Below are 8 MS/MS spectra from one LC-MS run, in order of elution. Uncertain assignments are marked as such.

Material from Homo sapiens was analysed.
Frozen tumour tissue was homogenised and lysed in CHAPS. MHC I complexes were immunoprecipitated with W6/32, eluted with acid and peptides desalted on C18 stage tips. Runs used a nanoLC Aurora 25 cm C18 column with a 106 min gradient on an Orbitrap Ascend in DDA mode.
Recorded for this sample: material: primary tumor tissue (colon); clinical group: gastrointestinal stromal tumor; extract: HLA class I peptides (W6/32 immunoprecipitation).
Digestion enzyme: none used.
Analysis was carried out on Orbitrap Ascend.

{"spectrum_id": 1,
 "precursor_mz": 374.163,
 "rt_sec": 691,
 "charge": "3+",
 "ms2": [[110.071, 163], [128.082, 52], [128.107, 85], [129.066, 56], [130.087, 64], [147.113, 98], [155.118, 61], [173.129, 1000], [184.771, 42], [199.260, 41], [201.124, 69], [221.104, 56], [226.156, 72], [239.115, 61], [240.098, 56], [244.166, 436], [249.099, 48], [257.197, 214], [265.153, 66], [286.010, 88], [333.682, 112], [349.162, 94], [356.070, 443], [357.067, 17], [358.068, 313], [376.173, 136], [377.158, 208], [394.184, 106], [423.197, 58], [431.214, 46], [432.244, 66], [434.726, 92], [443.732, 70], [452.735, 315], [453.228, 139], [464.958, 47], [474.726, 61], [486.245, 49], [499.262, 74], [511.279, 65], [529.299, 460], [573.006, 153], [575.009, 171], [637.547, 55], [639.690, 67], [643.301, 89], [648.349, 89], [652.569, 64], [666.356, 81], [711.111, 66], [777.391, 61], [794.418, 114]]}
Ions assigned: no assignments
Peptide: unidentified

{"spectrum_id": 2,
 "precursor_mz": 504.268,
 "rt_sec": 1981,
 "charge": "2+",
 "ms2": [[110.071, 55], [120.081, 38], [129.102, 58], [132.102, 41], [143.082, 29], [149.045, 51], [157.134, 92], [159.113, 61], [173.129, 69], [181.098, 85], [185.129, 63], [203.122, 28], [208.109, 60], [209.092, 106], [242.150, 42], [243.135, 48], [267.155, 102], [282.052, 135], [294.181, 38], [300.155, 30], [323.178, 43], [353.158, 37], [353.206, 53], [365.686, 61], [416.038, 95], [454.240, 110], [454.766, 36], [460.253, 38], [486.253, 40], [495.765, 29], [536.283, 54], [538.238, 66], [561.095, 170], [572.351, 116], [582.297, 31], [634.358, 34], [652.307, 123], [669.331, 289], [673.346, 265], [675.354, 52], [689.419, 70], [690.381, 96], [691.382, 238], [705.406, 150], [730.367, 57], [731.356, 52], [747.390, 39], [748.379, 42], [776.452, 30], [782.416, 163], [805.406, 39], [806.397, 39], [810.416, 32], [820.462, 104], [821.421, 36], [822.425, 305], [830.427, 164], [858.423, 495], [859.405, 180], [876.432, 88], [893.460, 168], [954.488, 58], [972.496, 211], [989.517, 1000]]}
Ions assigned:
mz,ion
858.423,b8-H2O
669.331,y6
673.346,b6-H2O
859.405,b8-NH3
782.416,y7
652.307,y6-NH3
454.240,y4
209.092,b2-NH3
876.432,b8
365.686,b7-H2O++
208.109,b2-H2O
730.367,b7-H2O
110.071,immonium H
536.283,b5-H2O
731.356,b7-NH3
243.135,y2-NH3
748.379,b7
242.150,y2-H2O
132.102,y1
353.158,internal SQH
582.297,y5
300.155,y3-NH3
Peptide: QPISQHGQL (99%)
Formula: C43H70N14O14
Calculated monoisotopic mass: 1006.5196 Da
Explained intensity: 36%
Order not fixed by the main ion series: Q1-P2, H6-G7

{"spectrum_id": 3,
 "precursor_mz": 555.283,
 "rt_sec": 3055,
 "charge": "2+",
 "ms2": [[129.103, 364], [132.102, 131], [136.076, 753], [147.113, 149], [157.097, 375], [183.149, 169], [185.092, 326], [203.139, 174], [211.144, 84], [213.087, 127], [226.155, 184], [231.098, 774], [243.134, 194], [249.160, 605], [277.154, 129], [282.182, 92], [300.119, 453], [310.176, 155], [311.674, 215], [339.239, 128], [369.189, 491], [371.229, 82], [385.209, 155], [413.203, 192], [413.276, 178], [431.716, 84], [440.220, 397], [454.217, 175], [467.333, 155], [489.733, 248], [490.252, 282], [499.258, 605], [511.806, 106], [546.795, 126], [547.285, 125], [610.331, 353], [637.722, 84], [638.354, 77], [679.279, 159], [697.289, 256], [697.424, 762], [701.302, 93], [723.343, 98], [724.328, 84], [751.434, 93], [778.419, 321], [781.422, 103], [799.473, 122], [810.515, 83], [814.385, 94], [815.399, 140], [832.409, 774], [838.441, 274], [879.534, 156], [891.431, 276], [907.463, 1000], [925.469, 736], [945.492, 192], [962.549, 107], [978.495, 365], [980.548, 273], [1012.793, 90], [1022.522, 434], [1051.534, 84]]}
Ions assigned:
mz,ion
907.463,y10-H2O
925.469,y10
1022.522,y11
157.097,a2
185.092,b2
838.441,y9
697.289,b8
489.733,b11++
413.276,y4
454.217,b10++
203.139,y2
679.279,b8-H2O
132.102,y1
781.422,y8
282.182,internal PLA
Peptide: SPSGSSGHPLAL (98%)
Formula: C47H76N14O17
Calculated monoisotopic mass: 1108.5513 Da
Explained intensity: 28%
Order not fixed by the main ion series: S5-H8, P9-L10

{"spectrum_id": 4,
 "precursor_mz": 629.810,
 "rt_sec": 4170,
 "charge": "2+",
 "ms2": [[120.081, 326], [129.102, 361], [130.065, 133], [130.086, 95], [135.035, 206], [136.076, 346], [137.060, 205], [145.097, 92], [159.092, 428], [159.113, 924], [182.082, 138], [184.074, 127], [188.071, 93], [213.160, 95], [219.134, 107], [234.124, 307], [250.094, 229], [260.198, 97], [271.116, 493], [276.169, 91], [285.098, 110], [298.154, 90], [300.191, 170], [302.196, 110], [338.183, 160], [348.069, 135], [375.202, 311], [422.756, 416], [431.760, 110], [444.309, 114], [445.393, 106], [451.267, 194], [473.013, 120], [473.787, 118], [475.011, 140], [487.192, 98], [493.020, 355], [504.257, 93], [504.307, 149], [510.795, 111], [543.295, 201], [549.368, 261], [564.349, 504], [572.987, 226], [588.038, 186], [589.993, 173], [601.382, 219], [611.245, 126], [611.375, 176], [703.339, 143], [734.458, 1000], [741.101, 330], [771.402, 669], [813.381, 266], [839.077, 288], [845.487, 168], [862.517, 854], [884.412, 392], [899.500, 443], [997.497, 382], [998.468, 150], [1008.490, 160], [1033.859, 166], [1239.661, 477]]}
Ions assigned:
mz,ion
884.412,y7
997.497,y8
136.076,immonium Y
120.081,immonium F
375.202,b3
234.124,a2
813.381,y6
543.295,b5
182.082,y1
Peptide: NFIAPNKYEY (75%)

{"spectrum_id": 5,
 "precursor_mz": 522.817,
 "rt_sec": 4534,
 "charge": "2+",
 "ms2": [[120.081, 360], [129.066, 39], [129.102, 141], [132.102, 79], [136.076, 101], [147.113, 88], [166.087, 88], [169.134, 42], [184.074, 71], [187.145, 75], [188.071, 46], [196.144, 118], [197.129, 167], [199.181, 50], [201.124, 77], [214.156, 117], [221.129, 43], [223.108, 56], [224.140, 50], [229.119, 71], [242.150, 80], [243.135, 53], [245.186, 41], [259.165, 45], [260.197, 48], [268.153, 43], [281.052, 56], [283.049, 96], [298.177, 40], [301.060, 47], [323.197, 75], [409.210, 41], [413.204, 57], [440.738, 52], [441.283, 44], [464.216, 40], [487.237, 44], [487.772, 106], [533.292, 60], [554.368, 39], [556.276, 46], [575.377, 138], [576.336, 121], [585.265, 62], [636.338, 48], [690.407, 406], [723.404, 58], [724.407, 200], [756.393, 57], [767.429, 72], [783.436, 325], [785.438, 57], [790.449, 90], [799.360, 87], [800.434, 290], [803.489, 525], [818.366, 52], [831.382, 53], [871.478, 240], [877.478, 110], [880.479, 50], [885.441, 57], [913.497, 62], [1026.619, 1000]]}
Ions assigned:
mz,ion
803.489,y7
690.407,y6
129.102,y1-H2O
575.377,y5
214.156,a2
147.113,y1
242.150,b2
767.429,b7-H2O
785.438,b7
224.140,b2-H2O
260.197,y2
Peptide: QIIDTTLLK (85%)
Formula: C47H85N11O15
Calculated monoisotopic mass: 1043.6227 Da
Explained intensity: 24%
Order not fixed by the main ion series: Q1-I2, T5-L7

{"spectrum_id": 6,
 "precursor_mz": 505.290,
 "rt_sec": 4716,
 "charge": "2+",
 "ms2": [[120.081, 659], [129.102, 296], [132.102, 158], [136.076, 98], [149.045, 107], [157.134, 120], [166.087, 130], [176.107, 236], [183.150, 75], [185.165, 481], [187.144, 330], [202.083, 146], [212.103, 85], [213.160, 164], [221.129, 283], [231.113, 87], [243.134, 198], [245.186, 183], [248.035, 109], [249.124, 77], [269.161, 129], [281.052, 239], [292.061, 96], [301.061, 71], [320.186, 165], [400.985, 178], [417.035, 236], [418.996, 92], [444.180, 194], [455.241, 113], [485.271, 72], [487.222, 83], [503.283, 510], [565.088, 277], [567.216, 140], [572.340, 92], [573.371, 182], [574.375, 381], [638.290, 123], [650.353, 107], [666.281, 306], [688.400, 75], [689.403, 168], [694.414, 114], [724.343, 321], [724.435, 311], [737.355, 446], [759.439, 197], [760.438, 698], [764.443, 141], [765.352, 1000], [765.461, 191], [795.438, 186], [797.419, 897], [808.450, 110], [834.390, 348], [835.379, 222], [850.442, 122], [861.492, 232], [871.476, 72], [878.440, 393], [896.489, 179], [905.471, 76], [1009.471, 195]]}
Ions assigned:
mz,ion
797.419,y7
120.081,immonium F
503.283,y5
185.165,a2
129.102,y1-H2O
896.489,y8
213.160,b2
650.353,y6
485.271,y5-H2O
Peptide: IVFFPATSK (90%)
Formula: C50H76N10O12
Calculated monoisotopic mass: 1008.5644 Da
Explained intensity: 23%
Order not fixed by the main ion series: P5-K9

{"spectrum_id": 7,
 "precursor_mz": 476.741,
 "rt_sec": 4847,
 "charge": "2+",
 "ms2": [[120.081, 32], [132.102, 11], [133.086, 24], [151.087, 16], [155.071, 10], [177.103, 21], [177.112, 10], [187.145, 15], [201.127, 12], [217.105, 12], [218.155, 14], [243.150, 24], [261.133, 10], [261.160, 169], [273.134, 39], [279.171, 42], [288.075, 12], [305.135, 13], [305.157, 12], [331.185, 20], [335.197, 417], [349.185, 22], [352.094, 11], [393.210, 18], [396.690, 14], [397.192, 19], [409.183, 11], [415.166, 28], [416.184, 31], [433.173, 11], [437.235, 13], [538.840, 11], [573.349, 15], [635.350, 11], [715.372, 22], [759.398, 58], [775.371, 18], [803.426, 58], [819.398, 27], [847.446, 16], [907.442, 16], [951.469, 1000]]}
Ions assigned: no assignments
Peptide: none found

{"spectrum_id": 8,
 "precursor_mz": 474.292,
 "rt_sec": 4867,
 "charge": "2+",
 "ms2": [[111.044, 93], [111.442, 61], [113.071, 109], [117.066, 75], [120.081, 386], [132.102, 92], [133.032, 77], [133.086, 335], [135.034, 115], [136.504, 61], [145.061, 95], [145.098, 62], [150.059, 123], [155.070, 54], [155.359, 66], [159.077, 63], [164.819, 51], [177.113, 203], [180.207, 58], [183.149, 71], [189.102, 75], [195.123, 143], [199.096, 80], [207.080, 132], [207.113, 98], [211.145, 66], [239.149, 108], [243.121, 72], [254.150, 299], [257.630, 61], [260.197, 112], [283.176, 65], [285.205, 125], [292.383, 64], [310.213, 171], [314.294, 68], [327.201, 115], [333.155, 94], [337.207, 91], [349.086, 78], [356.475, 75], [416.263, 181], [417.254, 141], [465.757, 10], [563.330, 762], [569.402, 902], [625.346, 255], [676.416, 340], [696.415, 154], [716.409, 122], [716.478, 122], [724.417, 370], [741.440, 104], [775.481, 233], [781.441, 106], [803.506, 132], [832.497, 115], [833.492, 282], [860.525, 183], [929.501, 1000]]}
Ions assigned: no assignments
Peptide: no confident match